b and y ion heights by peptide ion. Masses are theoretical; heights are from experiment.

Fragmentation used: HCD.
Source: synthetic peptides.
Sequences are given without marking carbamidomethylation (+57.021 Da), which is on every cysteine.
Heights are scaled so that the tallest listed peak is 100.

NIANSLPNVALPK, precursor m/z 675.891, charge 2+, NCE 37
Ion at 147.113, int. 12 <y1+>
Ion at 228.134, int. 100 <b2+>
Ion at 244.166, int. 64 <y2+>
Ion at 299.171, int. 45 <b3+>
Ion at 357.250, int. 22 <y3+>
Ion at 369.729, int. 5 <y7++>
Ion at 428.287, int. 25 <y4+>
Ion at 500.246, int. 10 <b5+>
Ion at 527.355, int. 5 <y5+>
Ion at 738.451, int. 90 <y7+>
Ion at 851.535, int. 13 <y8+>
Ion at 938.567, int. 10 <y9+>
Ion at 1052.610, int. 19 <y10+>
Ion at 1123.647, int. 30 <y11+>

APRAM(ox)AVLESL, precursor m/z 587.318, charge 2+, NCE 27
Ion at 132.102, int. 31 <y1+>
Ion at 219.134, int. 100 <y2+>
Ion at 307.658, int. 3 <b6++>
Ion at 325.198, int. 3 <b3+>
Ion at 348.177, int. 13 <y3+>
Ion at 357.192, int. 22 <b7++>
Ion at 413.734, int. 19 <b8++>
Ion at 461.261, int. 8 <y4+>
Ion at 478.255, int. 27 <b9++>
Ion at 521.771, int. 14 <b10++>
Ion at 543.271, int. 8 <b5+>
Ion at 614.308, int. 13 <b6+>
Ion at 713.376, int. 79 <b7+>
Ion at 826.460, int. 66 <b8+>
Ion at 955.503, int. 83 <b9+>
Ion at 1042.535, int. 12 <b10+>

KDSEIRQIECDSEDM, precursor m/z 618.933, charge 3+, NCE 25
Ion at 150.058, int. 44 <y1+>
Ion at 265.085, int. 39 <y2+>
Ion at 485.769, int. 9 <b8++>
Ion at 550.291, int. 15 <b9++>
Ion at 630.306, int. 11 <b10++>
Ion at 687.820, int. 29 <b11++>
Ion at 731.336, int. 28 <b12++>
Ion at 795.857, int. 67 <b13++>
Ion at 853.370, int. 100 <b14++>

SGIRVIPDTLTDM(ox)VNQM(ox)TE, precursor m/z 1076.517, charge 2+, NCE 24
Ion at 148.060, int. 1 <y1+>
Ion at 249.108, int. 3 <y2+>
Ion at 396.144, int. 15 <y3+>
Ion at 414.246, int. 3 <b4+>
Ion at 513.314, int. 6 <b5+>
Ion at 524.202, int. 9 <y4+>
Ion at 626.398, int. 100 <b6+>
Ion at 638.245, int. 15 <y5+>
Ion at 708.364, int. 1 <b13++>
Ion at 723.451, int. 2 <b7+>
Ion at 737.313, int. 4 <y6+>
Ion at 757.898, int. 1 <b14++>
Ion at 814.919, int. 1 <b15++>
Ion at 838.478, int. 10 <b8+>
Ion at 878.949, int. 10 <b16++>
Ion at 884.349, int. 4 <y7+>
Ion at 939.526, int. 6 <b9+>
Ion at 947.948, int. 1 <y16++>
Ion at 952.466, int. 19 <b17++>
Ion at 999.376, int. 4 <y8+>
Ion at 1002.990, int. 7 <b18++>
Ion at 1004.490, int. 1 <y17++>
Ion at 1052.610, int. 17 <b10+>
Ion at 1100.423, int. 6 <y9+>
Ion at 1153.658, int. 8 <b11+>
Ion at 1213.508, int. 2 <y10+>
Ion at 1268.684, int. 7 <b12+>
Ion at 1314.555, int. 2 <y11+>
Ion at 1415.720, int. 5 <b13+>
Ion at 1514.788, int. 14 <b14+>
Ion at 1526.635, int. 27 <y13+>
Ion at 1628.831, int. 6 <b15+>
Ion at 1639.719, int. 1 <y14+>
Ion at 1756.890, int. 7 <b16+>

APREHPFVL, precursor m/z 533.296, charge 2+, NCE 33
Ion at 132.102, int. 2 <y1+>
Ion at 169.097, int. 1 <b2+>
Ion at 231.170, int. 7 <y2+>
Ion at 296.154, int. 9 <b5++>
Ion at 325.198, int. 1 <b3+>
Ion at 344.680, int. 29 <b6++>
Ion at 378.239, int. 1 <y3+>
Ion at 418.214, int. 66 <b7++>
Ion at 454.241, int. 12 <b4+>
Ion at 467.748, int. 22 <b8++>
Ion at 475.292, int. 7 <y4+>
Ion at 497.777, int. 1 <y8++>
Ion at 591.300, int. 100 <b5+>
Ion at 612.350, int. 1 <y5+>
Ion at 688.353, int. 1 <b6+>
Ion at 835.421, int. 9 <b7+>
Ion at 897.494, int. 1 <y7+>
Ion at 934.489, int. 1 <b8+>
Ion at 994.547, int. 1 <y8+>

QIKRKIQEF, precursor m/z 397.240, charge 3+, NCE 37
Ion at 166.086, int. 100 <y1+>
Ion at 242.150, int. 4 <b2+>
Ion at 263.677, int. 2 <b4++>
Ion at 327.724, int. 2 <b5++>
Ion at 384.266, int. 12 <b6++>
Ion at 448.295, int. 4 <b7++>
Ion at 474.785, int. 2 <y7++>
Ion at 512.817, int. 3 <b8++>
Ion at 526.346, int. 19 <b4+>
Ion at 654.441, int. 9 <b5+>
Ion at 767.525, int. 3 <b6+>

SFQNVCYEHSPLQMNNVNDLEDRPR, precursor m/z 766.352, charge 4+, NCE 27
Ion at 175.119, int. 4 <y1+>
Ion at 214.640, int. 13 <y3++>
Ion at 235.108, int. 36 <b2+>
Ion at 272.172, int. 3 <y2+>
Ion at 363.166, int. 11 <b3+>
Ion at 393.217, int. 16 <y6++>
Ion at 428.273, int. 7 <y3+>
Ion at 477.209, int. 10 <b4+>
Ion at 576.278, int. 10 <b5+>
Ion at 604.300, int. 14 <y15+++>
Ion at 614.307, int. 6 <y10++>
Ion at 633.311, int. 5 <y16+++>
Ion at 671.329, int. 14 <y11++>
Ion at 672.342, int. 6 <y5+>
Ion at 678.997, int. 6 <y17+++>
Ion at 722.012, int. 8 <y18+++>
Ion at 736.849, int. 23 <y12++>
Ion at 776.366, int. 19 <y19+++>
Ion at 800.878, int. 13 <y13++>
Ion at 829.710, int. 100 <y20+++>
Ion at 857.420, int. 8 <y14++>
Ion at 862.732, int. 42 <y21+++>
Ion at 900.747, int. 100 <y22+++>
Ion at 905.947, int. 39 <y15++>
Ion at 943.433, int. 75 <y23+++>
Ion at 949.463, int. 30 <y16++>
Ion at 1017.992, int. 14 <y17++>
Ion at 1082.514, int. 5 <y18++>
Ion at 1164.045, int. 8 <y19++>
Ion at 1244.061, int. 5 <y20++>

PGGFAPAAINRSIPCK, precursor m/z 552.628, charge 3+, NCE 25
Ion at 147.113, int. 10 <y1+>
Ion at 155.081, int. 18 <b2+>
Ion at 212.103, int. 17 <b3+>
Ion at 359.171, int. 13 <b4+>
Ion at 404.196, int. 37 <y3+>
Ion at 430.208, int. 22 <b5+>
Ion at 570.301, int. 9 <b12++>
Ion at 604.312, int. 3 <y5+>
Ion at 613.837, int. 78 <y11++>
Ion at 626.844, int. 18 <b13++>
Ion at 649.356, int. 53 <y12++>
Ion at 722.890, int. 15 <y13++>
Ion at 751.401, int. 41 <y14++>
Ion at 755.385, int. 7 <b15++>
Ion at 779.912, int. 100 <y15++>
Ion at 874.456, int. 11 <y7+>

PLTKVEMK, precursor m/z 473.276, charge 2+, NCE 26
Ion at 147.113, int. 17 <y1+>
Ion at 211.144, int. 31 <b2+>
Ion at 278.153, int. 36 <y2+>
Ion at 312.192, int. 9 <b3+>
Ion at 368.207, int. 2 <y6++>
Ion at 400.223, int. 1 <b7++>
Ion at 407.196, int. 6 <y3+>
Ion at 424.749, int. 12 <y7++>
Ion at 440.287, int. 5 <b4+>
Ion at 506.264, int. 10 <y4+>
Ion at 539.355, int. 6 <b5+>
Ion at 634.359, int. 11 <y5+>
Ion at 668.398, int. 29 <b6+>
Ion at 735.407, int. 100 <y6+>
Ion at 799.438, int. 14 <b7+>
Ion at 848.491, int. 32 <y7+>

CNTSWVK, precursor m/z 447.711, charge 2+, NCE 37
Ion at 147.113, int. 100 <y1+>
Ion at 246.181, int. 48 <y2+>
Ion at 275.081, int. 19 <b2+>
Ion at 376.129, int. 3 <b3+>
Ion at 432.261, int. 19 <y3+>
Ion at 519.293, int. 21 <y4+>
Ion at 620.340, int. 19 <y5+>
Ion at 734.383, int. 9 <y6+>

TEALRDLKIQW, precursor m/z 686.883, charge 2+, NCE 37
Ion at 205.097, int. 20 <y1+>
Ion at 231.098, int. 32 <b2+>
Ion at 302.135, int. 17 <b3+>
Ion at 333.156, int. 10 <y2+>
Ion at 343.677, int. 2 <b6++>
Ion at 415.219, int. 2 <b4+>
Ion at 446.240, int. 1 <y3+>
Ion at 464.267, int. 3 <b8++>
Ion at 520.809, int. 17 <b9++>
Ion at 571.320, int. 11 <b5+>
Ion at 574.335, int. 2 <y4+>
Ion at 584.838, int. 5 <b10++>
Ion at 686.347, int. 51 <b6+>
Ion at 799.431, int. 39 <b7+>
Ion at 927.526, int. 100 <b8+>
Ion at 958.547, int. 2 <y7+>
Ion at 1040.610, int. 18 <b9+>
Ion at 1071.631, int. 2 <y8+>
Ion at 1142.668, int. 5 <y9+>
Ion at 1168.668, int. 4 <b10+>

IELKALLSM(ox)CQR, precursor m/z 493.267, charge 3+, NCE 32
Ion at 175.119, int. 18 <y1+>
Ion at 232.108, int. 2 <y3++>
Ion at 243.134, int. 61 <b2+>
Ion at 303.178, int. 14 <y2+>
Ion at 305.625, int. 6 <y4++>
Ion at 334.721, int. 2 <b6++>
Ion at 349.141, int. 11 <y5++>
Ion at 356.218, int. 7 <b3+>
Ion at 391.263, int. 1 <b7++>
Ion at 405.683, int. 3 <y6++>
Ion at 462.225, int. 1 <y7++>
Ion at 463.208, int. 65 <y3+>
Ion at 484.313, int. 6 <b4+>
Ion at 497.744, int. 1 <y8++>
Ion at 555.350, int. 26 <b5+>
Ion at 561.792, int. 36 <y9++>
Ion at 610.244, int. 34 <y4+>
Ion at 618.334, int. 29 <y10++>
Ion at 668.434, int. 35 <b6+>
Ion at 682.855, int. 21 <y11++>
Ion at 697.276, int. 100 <y5+>
Ion at 781.518, int. 6 <b7+>
Ion at 810.360, int. 40 <y6+>
Ion at 868.550, int. 2 <b8+>
Ion at 923.444, int. 29 <y7+>
Ion at 994.481, int. 48 <y8+>
Ion at 1122.576, int. 4 <y9+>

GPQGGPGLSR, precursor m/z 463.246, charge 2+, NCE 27
Ion at 155.081, int. 23 <b2+>
Ion at 175.119, int. 3 <y1+>
Ion at 262.151, int. 13 <y2+>
Ion at 265.158, int. 4 <y5++>
Ion at 283.140, int. 10 <b3+>
Ion at 293.669, int. 2 <y6++>
Ion at 340.162, int. 8 <b4+>
Ion at 375.235, int. 2 <y3+>
Ion at 386.209, int. 4 <y8++>
Ion at 397.183, int. 5 <b5+>
Ion at 432.257, int. 3 <y4+>
Ion at 434.735, int. 28 <y9++>
Ion at 494.236, int. 1 <b6+>
Ion at 529.309, int. 29 <y5+>
Ion at 551.257, int. 1 <b7+>
Ion at 586.331, int. 25 <y6+>
Ion at 643.352, int. 100 <y7+>
Ion at 664.341, int. 2 <b8+>
Ion at 751.373, int. 1 <b9+>
Ion at 771.411, int. 35 <y8+>